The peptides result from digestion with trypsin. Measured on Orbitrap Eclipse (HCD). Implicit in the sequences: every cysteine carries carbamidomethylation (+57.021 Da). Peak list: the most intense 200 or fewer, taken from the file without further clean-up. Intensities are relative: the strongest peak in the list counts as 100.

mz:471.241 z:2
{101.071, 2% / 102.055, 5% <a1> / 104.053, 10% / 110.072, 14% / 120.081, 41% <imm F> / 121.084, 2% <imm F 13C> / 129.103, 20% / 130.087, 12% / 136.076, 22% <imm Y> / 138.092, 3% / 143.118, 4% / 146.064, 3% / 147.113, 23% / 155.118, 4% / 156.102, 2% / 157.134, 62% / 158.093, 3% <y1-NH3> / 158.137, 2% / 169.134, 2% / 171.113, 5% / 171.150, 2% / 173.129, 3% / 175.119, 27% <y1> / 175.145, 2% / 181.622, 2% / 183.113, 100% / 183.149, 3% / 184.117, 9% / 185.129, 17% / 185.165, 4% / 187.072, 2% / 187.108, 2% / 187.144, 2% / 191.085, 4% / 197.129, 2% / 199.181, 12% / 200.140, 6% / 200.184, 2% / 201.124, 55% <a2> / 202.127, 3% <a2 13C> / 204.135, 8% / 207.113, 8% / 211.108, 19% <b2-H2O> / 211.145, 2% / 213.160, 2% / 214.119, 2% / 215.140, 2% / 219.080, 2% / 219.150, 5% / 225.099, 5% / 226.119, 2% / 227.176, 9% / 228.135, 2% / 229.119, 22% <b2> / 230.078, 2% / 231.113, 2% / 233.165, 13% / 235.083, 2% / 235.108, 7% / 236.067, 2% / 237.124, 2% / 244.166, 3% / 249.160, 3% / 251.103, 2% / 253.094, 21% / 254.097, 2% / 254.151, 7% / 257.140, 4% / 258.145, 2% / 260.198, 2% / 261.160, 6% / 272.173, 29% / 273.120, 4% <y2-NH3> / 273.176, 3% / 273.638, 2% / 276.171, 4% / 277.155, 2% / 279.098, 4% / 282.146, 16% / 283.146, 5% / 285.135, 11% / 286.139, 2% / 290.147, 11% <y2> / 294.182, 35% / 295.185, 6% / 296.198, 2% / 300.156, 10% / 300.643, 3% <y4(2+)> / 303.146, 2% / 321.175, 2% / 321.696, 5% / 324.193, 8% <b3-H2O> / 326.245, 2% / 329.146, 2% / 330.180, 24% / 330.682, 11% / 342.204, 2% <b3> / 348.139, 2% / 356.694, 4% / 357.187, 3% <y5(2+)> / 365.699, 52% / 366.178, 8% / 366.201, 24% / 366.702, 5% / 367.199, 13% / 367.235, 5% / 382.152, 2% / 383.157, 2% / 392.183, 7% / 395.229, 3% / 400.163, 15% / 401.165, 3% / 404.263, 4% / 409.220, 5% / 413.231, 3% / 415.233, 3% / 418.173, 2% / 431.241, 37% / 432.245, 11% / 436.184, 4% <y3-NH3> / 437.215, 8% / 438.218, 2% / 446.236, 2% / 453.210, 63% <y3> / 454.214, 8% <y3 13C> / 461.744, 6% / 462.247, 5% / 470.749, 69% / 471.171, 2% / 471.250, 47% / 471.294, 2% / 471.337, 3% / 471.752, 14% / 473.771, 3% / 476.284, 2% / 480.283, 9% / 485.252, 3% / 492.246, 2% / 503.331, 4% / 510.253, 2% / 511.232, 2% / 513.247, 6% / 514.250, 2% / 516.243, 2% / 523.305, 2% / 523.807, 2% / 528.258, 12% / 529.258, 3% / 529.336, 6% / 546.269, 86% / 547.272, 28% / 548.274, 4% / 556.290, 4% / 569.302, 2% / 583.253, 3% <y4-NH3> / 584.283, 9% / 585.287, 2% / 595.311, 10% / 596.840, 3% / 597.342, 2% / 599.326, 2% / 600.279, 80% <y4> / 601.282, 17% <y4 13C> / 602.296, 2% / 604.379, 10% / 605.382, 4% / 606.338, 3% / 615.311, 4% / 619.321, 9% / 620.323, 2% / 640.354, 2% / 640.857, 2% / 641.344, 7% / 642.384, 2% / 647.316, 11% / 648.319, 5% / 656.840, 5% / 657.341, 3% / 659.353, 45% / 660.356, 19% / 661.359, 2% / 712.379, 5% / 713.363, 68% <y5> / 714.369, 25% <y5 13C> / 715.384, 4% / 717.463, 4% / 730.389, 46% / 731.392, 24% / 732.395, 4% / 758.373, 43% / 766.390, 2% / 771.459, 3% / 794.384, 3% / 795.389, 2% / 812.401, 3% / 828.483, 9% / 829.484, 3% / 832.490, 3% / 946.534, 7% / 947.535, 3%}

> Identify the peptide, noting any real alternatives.
EVLFYDR
Match confidence: secure
Likely also present: AIYDIYGK, 2+, precursor 471.75. Ions: y1 147.113, b2 185.129, y2 204.135, y3 367.199, y4 480.283, y5 595.311, y6 758.373